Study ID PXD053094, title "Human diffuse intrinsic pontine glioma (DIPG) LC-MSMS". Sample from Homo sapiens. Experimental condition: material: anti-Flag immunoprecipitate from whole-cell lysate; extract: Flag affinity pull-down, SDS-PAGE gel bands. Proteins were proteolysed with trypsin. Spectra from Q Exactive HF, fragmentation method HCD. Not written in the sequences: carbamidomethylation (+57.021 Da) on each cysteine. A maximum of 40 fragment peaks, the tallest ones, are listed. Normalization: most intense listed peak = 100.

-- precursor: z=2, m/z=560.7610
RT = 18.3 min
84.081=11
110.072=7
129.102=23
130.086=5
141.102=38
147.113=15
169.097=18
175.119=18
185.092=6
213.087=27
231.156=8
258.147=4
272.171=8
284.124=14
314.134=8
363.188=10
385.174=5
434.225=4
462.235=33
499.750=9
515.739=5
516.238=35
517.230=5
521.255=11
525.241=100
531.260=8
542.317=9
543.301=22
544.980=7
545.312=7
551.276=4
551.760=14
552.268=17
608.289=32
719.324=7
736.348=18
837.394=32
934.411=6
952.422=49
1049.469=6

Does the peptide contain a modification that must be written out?
No, there is none to report.

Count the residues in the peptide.
11 residues long.

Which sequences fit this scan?
APDTQSSASEK, probability 0.99

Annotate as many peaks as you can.
  147.113 y1+
  363.188 y3+
  434.225 y4+
  521.255 y5+
  608.289 y6+
  736.348 y7+
  837.394 y8+
  952.422 y9+
  1049.469 y10+
  525.241 y10++
  169.097 b2+
  284.124 b3+
  385.174 b4+
  129.102 y1-H2O+
  130.086 y1-NH3+
  258.147 y2-H2O+
  719.324 y7-NH3+
  934.411 y9-H2O+
  516.238 y10-H2O++
  141.102 a2+
  551.760 parent-H2O++
  185.092 internal-PD-CO
  213.087 internal-PD
  314.134 internal-PDT
  84.081 K-NH3 immonium